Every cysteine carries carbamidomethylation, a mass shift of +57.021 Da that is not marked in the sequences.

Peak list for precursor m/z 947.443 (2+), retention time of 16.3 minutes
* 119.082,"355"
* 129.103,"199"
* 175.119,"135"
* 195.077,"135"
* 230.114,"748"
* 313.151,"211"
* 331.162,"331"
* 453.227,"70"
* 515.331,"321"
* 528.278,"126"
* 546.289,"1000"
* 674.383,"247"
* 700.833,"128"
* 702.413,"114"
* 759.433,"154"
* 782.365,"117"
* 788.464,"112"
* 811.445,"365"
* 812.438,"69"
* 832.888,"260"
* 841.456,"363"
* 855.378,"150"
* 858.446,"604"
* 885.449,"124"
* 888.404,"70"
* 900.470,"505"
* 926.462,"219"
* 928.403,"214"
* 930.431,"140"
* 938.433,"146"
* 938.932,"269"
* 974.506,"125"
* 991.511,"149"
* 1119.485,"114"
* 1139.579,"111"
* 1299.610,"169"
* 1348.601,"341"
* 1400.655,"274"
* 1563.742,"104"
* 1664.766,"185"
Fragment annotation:
y5: 546.289
y6 +K: 674.383
y7 +H: 811.445
y8 +N(deam): 926.462
y10 +NV: 1139.579
y11 +C: 1299.610
y12 +T: 1400.655
y12²⁺: 700.833
y13²⁺ +Y: 782.365
y14 +T: 1664.766
y14²⁺: 832.888
b2 +TQ: 230.114
b3 +T: 331.162
b11: 1348.601
y1-H2O: 129.103
y5-H2O: 528.278
y15-NH3²⁺: 888.404
b3-H2O: 313.151
precursor-H2O²⁺: 938.433
precursor-NH3²⁺: 938.932
Best hit: TQTYTCNVN(deam)HKPSNTK (98%)
Formula: C78H124N24O29S
Monoisotopic mass: 1892.8687 Da
Organism: Homo sapiens
Measured neutral mass: 1892.871 Da
Residues whose order the peaks leave open: T1-Q2, N7-V8, P12-K16

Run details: The sample is from Homo sapiens. Conditions of this sample: material: liver tissue; method: LC-MS/MS, Q Exactive HF. The experiment used HCD for fragmentation.